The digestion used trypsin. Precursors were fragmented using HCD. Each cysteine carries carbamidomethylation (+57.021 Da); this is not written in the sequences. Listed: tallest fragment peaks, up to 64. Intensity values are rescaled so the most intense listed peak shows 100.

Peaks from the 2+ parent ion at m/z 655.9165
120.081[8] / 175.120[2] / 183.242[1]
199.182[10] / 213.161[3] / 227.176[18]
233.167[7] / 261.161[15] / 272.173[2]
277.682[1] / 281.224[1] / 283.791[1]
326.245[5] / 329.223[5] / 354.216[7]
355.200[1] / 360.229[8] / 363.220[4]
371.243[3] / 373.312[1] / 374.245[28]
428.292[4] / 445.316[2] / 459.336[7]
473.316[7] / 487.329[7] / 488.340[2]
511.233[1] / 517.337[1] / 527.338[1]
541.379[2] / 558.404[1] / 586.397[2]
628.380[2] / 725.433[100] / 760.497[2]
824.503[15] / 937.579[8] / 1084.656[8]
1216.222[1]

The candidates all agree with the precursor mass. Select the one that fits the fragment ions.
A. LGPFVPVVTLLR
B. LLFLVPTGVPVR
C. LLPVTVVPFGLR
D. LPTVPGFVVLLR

Option B, LLFLVPTGVPVR. Ion types: b and y; matched: 1 for A, 12 for B, 3 for C and 1 for D.

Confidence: very high
Matched peaks: [(120.081, "F immonium"), (175.120, "y_1"), (199.182, "a_2"), (213.161, "LV internal"), (227.176, "b_2"), (233.167, "LF-CO internal"), (261.161, "LF internal"), (354.216, "y_3-NH3"), (355.200, "VPTG internal"), (360.229, "FLV internal"), (363.220, "y_7++"), (371.243, "y_3"), (374.245, "b_3"), (459.336, "a_4"), (473.316, "LFLV internal"), (487.329, "b_4"), (558.404, "a_5"), (586.397, "b_5"), (628.380, "y_6"), (725.433, "y_7"), (824.503, "y_8"), (937.579, "y_9"), (1084.656, "y_10")]